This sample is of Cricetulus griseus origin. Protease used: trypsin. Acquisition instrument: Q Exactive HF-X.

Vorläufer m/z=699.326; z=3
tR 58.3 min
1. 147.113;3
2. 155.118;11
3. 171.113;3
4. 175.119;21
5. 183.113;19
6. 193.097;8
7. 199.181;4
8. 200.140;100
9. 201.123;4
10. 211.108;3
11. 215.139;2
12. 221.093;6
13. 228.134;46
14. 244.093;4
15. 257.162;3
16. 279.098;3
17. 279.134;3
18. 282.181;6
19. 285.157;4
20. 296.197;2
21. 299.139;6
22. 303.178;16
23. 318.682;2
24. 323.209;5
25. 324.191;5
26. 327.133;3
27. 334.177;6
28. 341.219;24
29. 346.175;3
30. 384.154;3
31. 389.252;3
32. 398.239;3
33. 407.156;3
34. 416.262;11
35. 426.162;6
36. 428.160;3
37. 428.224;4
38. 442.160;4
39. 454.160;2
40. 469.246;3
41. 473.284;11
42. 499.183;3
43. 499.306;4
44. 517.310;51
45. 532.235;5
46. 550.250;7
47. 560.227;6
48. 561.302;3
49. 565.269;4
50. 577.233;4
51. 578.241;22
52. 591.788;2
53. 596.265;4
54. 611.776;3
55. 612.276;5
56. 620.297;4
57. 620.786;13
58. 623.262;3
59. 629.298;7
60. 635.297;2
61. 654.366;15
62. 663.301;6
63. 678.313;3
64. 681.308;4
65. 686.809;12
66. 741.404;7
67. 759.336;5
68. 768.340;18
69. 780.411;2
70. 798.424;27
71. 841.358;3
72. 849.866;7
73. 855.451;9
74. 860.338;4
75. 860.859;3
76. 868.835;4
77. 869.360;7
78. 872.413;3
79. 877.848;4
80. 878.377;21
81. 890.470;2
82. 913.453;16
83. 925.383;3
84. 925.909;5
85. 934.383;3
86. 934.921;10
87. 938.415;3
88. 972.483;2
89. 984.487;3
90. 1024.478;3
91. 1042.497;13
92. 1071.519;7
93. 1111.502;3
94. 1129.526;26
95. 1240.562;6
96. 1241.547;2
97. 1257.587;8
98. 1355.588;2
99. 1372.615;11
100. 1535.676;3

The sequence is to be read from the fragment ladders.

Neutral mass 2094.956 Da (precursor m/z 699.326, 3+).

The y ions, taken from the C-terminus, build up from water plus a proton (19.018):
y1 175.119: +156.101 = R
y2 303.178: +128.059 = Q
y3 416.262: +113.084 = L/I
y4 517.310: +101.048 = T
y5 654.366: +137.056 = H
y6 741.404: +87.038 = S
y7 798.424: +57.020 = G
y8 913.453: +115.029 = D
y9 1042.497: +129.044 = E
y10 1129.526: +87.029 = S
y11 1257.587: +128.061 = Q
y12 1372.615: +115.028 = tentatively D
y13 1535.676: +163.061 = Y
The last y ion falls 560.29 short of MH+, which corresponds to a gap of unknown composition

b fragments, read from the N-terminus, starting with one proton (1.007):
b2 228.134: +227.127 = a gap that fits A + R, or L/I + N, or Q + V (order open)
b3 341.219: +113.085 = L/I
b4 398.239: +57.020 = G
b5 561.302: +163.063 = Y
b ion 1355.588: +794.286 = a gap of unknown composition

Partial sequence: (227.127 Da)LGYY(115.028 Da)QSEDGSHTLQR. Each L may be isoleucine.

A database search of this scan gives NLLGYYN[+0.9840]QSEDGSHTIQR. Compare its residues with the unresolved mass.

The gap of 227.127 is NL, calculated 227.127.
The gap of 115.028 is N[+0.9840], calculated 115.027.
Total: 2094.961 Da calculated, 2094.956 Da from the precursor.

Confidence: very strong
Fragment assignments: 200.140 a2, 517.310 y4, 228.134 b2, 798.424 y7, 1129.526 y10, 341.219 b3, 175.119 y1, 878.377 y15++, 768.340 y13++, 913.453 y8, 303.178 y2, 654.366 y5, 1042.497 y9, 620.786 y11-NH3++, 686.809 y12++, 1372.615 y12, 416.262 y3, 934.921 y16++, 193.097 internal GY-CO, 1257.587 y11, 629.298 y11++, 741.404 y6, 869.360 y15-H2O++, 849.866 y14++, 334.177 internal LGY, 221.093 internal GY, 1240.562 y11-NH3, 299.139 internal YY-CO, 323.209 b3-H2O, 324.191 b3-NH3, 925.909 y16-H2O++, 759.336 y13-H2O++, 499.306 y4-H2O, 620.297 y11-H2O++, 565.269 y10++, 244.093 internal N[+0.9840]Q, 442.160 internal YYN[+0.9840], 279.098 internal YN[+0.9840], 1535.676 y13, 407.156 internal YN[+0.9840]Q, 1111.502 y10-H2O, 398.239 b4, 384.154 internal GYY, 327.133 internal YY, 171.113 internal LG, 1024.478 y9-H2O, 211.108 b2-NH3, 499.183 internal GYYN[+0.9840], 841.358 y14-NH3++, 561.302 b5, 318.682 y5-H2O++, 215.139 internal TI, 1355.588 b12, 780.411 y7-H2O